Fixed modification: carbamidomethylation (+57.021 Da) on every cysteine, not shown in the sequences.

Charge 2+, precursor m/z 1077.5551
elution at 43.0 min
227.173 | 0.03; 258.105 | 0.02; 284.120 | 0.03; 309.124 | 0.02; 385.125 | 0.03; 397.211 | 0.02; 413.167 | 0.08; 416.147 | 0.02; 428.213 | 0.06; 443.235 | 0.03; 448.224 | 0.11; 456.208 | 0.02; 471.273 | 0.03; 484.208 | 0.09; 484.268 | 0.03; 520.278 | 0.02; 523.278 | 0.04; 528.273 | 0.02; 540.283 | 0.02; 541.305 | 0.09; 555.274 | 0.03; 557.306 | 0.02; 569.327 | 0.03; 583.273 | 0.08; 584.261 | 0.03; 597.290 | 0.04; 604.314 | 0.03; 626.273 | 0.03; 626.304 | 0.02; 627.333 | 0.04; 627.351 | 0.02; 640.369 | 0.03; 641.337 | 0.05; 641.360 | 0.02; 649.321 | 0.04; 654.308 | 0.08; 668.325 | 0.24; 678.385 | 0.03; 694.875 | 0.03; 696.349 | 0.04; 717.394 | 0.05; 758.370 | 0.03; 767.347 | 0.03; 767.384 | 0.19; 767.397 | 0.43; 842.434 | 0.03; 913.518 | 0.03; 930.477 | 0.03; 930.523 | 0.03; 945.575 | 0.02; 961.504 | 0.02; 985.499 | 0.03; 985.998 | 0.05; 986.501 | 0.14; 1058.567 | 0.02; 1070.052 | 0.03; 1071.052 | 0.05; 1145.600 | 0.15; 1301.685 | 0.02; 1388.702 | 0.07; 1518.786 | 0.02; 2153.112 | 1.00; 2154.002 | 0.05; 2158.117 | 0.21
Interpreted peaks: no ion series assigned
Putative IDs: none found

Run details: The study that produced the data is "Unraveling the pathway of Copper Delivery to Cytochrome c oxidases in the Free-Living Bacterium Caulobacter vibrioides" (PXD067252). The origin of the sample is Caulobacter vibrioides NA1000. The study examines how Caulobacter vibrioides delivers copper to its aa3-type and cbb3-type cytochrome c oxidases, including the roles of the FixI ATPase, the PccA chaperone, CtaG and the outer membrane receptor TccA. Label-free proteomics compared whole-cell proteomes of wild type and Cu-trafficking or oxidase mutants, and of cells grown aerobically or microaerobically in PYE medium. Conditions of this sample: strain: NA1000; material: whole cells. Digested with trypsin. The measurements were made on timsTOF Pro.